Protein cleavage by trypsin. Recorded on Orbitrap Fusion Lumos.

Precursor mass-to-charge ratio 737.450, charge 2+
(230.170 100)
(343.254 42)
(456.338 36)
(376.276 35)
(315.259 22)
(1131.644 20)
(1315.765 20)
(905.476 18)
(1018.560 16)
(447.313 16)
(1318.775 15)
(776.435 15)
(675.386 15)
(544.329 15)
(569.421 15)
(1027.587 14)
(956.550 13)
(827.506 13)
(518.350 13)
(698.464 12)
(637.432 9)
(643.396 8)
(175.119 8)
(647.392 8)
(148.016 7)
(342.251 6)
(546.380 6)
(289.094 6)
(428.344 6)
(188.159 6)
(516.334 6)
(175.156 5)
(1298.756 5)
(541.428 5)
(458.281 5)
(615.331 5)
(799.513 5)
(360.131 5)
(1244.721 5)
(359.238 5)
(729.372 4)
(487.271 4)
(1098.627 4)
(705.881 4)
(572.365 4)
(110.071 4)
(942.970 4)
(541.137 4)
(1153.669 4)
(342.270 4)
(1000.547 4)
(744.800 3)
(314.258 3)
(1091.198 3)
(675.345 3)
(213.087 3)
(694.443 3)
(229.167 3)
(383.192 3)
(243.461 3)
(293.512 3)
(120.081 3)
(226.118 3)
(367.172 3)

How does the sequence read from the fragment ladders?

A neutral mass of 1472.885 Da follows from the precursor at m/z 737.450 with charge 2+.

Take water plus a proton (19.018) as the start and read the y series from the C-terminus:
y1 376.276: +357.258 = K(+229.16)
y2 447.313: +71.037 = A
y3 518.350: +71.037 = A
y4 647.392: +129.042 = E
y5 776.435: +129.043 = E
y6 905.476: +129.041 = E
y7 1018.560: +113.084 = L/I
y8 1131.644: +113.084 = L/I
Last y ion to MH+: 342.25 = L/I with the terminal +229.16

b ions, from the N-terminus, starting at a proton (1.007):
b1 343.254: +342.247 = L/I with the terminal +229.16
b2 456.338: +113.084 = L/I
b3 569.421: +113.083 = L/I
b4 698.464: +129.043 = E
b5 827.506: +129.042 = E
b6 956.550: +129.044 = E
b7 1027.587: +71.037 = A
b8 1098.627: +71.040 = A
Step from the last b ion to MH+ less water: 357.26 = K(+229.16)

It matches [+229.1629]-LLIEEEAAK[+229.1629], which is 1472.886 Da by calculation. The masses do not tell L from I, so that choice is not read from the ladders.

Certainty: high
Assignments:
230.170 → intact tag
343.254 → b1
456.338 → b2
376.276 → y1
315.259 → a1
1131.644 → y8
905.476 → y6
1018.560 → y7
447.313 → y2
776.435 → y5
569.421 → b3
1027.587 → b7
956.550 → b6
827.506 → b5
518.350 → y3
698.464 → b4
647.392 → y4
428.344 → a2
541.428 → a3
799.513 → a5
1098.627 → b8
1000.547 → y7-H2O